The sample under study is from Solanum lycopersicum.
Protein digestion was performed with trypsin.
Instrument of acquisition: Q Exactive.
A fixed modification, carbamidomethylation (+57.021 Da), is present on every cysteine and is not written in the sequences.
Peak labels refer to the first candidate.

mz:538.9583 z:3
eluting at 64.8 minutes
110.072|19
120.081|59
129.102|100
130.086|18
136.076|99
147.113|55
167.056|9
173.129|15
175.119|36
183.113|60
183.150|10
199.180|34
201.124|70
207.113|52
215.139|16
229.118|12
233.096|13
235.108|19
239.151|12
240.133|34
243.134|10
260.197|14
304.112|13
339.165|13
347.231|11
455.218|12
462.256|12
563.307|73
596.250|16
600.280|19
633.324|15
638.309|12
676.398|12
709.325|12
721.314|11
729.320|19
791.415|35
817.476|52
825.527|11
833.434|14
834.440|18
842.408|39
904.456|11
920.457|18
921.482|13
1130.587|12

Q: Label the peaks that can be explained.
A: y1 +K (147.113); y2 +L (260.197); y3 +S (347.231); y4 +D (462.256); y5 +T (563.307); y7 +DI (791.415); y8 +E (920.457); y10 +PL (1130.587); b2 +EV (229.118); y1-H2O (129.102); y1-NH3 (130.086); b3-H2O (339.165); a2 (201.124); int TDS (304.112)

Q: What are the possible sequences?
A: EVQKPLEDITDSLK
Confidence in the match: 99%